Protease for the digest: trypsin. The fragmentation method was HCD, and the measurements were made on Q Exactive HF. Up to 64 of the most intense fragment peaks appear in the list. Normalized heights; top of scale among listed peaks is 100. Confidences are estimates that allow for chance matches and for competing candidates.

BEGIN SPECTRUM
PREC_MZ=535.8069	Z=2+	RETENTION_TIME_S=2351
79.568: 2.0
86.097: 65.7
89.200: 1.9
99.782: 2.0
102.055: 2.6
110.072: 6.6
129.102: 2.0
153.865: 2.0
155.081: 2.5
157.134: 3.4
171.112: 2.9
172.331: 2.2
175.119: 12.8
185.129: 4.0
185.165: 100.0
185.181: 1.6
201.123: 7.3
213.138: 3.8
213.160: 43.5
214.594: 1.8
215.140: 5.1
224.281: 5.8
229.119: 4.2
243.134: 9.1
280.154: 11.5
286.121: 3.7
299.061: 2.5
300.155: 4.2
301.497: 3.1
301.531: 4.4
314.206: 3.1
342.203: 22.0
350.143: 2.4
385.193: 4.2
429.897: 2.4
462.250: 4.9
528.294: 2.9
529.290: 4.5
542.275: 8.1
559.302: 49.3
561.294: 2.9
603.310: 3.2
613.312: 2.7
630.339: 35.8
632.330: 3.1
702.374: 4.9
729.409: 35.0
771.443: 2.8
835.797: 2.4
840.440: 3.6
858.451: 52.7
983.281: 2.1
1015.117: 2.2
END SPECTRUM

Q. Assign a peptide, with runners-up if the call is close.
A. VIEVAPGMVR (0.99)

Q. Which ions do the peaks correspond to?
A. 86.097 -> Imm-L/I, 102.055 -> Imm-E, 155.081 -> internal-PG, 171.112 -> internal-VA, 175.119 -> y1, 185.165 -> a2, 201.123 -> internal-EV-28, 213.160 -> b2, 215.140 -> internal-IE-28, 229.119 -> internal-EV, 243.134 -> internal-IE, 280.154 -> y5(2+), 286.121 -> internal-PGM, 300.155 -> internal-EVA, 314.206 -> a3, 342.203 -> b3, 385.193 -> internal-PGMV, 462.250 -> y4, 542.275 -> y5-17, 559.302 -> y5, 613.312 -> y6-17, 630.339 -> y6, 729.409 -> y7, 840.440 -> y8-18, 858.451 -> y8

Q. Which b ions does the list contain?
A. b2 and b3.

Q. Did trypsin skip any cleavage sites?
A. No, none.

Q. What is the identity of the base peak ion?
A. What appears at m/z 185.165 is a2, namely the first 2 residues (VI), charge 1+, minus CO.